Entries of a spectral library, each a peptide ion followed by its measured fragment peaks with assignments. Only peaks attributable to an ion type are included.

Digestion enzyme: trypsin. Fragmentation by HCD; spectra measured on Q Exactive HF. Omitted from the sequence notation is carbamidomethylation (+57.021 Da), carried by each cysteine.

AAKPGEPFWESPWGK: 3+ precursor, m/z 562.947
1. [159.0915,100] "immonium W"
2. [129.1022,94] "y1-H2O"
3. [120.0807,52] "immonium F"
4. [487.2667,43] "y4"
5. [554.2938,40] "b6"
6. [574.2992,36] "y5"
7. [889.4203,29] "y7"
8. [703.3411,29] "y6"
9. [204.1342,24] "y2"
10. [284.1237,22] "int. PGE"
11. [217.1339,17] "int. PF-CO"
12. [798.4135,17] "b8"
13. [147.1128,16] "y1"
14. [159.0762,14] "int. GE-CO"
15. [187.0713,14] "int. GE"
16. [390.2138,13] "y3"
17. [685.3311,12] "y6-H2O"
18. [227.1028,11] "int. EP"
19. [245.1293,10] "int. PF"
20. [412.2201,10] "int. KPGE"
21. [143.0814,10] "b2"
22. [556.2908,9] "y5-H2O"
23. [130.0857,8] "y1-NH3"
Chance of being right: 99%

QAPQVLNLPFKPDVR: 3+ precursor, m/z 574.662
1. [274.1877,100] "y2"
2. [858.4843,74] "y7"
3. [120.0808,67] "immonium F"
4. [172.1079,36] "a2"
5. [175.1191,35] "y1"
6. [486.2665,23] "y4"
7. [325.1875,23] "int. PQV"
8. [182.0924,16] "b2-H2O"
9. [200.1033,15] "b2"
10. [761.4278,13] "y6"
11. [1085.6091,11] "y9"
Chance of being right: 99%